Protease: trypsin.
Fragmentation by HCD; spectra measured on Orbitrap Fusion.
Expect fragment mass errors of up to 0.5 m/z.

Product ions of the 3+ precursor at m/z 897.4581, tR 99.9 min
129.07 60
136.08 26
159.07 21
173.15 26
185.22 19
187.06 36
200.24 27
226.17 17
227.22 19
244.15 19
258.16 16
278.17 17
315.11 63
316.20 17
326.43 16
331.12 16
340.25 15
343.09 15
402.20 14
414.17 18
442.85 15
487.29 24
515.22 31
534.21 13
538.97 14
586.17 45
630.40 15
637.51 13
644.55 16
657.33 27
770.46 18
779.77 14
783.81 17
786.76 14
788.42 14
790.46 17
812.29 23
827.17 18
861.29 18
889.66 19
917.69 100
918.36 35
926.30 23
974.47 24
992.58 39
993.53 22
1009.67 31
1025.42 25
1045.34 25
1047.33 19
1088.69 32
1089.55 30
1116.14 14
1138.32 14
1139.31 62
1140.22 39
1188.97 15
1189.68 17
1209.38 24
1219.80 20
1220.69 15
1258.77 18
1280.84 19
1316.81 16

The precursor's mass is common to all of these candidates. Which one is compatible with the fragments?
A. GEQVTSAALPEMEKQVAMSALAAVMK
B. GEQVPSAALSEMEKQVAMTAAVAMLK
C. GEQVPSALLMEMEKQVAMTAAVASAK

The peptide is GEQVTSAALPEMEKQVAMSALAAVMK (A).

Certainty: 0.99
Interpreted peaks:
m/z 917.69: y17^2+
m/z 315.11: b3
m/z 1139.31: y22^2+
m/z 129.07: y1-H2O
m/z 992.58: y10
m/z 187.06: b2
m/z 1088.69: y21^2+
m/z 515.22: b5
m/z 1009.67: y19^2+
m/z 1045.34: y20^2+
m/z 974.47: y10-H2O or y18^2+
m/z 993.53: y10 isotope
m/z 159.07: a2
m/z 1219.80: y12
m/z 414.17: b4
m/z 278.17: y2
m/z 790.46: y8
m/z 1188.97: y23^2+
m/z 1220.69: y12 isotope